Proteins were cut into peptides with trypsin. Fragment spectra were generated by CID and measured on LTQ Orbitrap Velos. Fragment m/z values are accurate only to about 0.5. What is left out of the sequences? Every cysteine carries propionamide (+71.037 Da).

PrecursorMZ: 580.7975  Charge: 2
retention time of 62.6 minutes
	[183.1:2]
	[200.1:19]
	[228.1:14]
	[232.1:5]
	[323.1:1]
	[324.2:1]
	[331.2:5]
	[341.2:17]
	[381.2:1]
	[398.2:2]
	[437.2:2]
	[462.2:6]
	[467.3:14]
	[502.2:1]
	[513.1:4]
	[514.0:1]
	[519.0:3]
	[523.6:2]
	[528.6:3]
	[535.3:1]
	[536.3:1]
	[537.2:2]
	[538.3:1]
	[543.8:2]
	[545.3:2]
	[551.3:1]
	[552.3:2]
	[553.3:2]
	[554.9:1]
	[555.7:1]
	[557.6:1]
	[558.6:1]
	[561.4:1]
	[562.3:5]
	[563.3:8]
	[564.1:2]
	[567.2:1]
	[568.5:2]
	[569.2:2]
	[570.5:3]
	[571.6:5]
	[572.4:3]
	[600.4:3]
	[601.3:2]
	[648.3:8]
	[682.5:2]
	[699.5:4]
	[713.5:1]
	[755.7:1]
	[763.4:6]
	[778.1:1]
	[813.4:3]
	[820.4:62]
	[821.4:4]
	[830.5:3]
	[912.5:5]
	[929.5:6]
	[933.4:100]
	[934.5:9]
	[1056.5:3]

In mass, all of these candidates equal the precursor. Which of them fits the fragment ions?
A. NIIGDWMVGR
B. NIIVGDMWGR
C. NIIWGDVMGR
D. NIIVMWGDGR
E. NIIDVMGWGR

A
b and y ions matched to peaks: 17 for A, 8 for B, 10 for C, 9 for D and 9 for E.

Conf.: 99%
Labelled peaks:
200.1: a2
228.1: b2
232.1: y2
331.2: y3
341.2: b3
462.2: y4
467.3: y8 2+
513.1: b5
514.0: b5 isotope
648.3: y5
699.5: b6
763.4: y6
813.4: b7-NH3
820.4: y7
821.4: y7 isotope
830.5: b7
912.5: b8-NH3
929.5: b8
933.4: y8
934.5: y8 isotope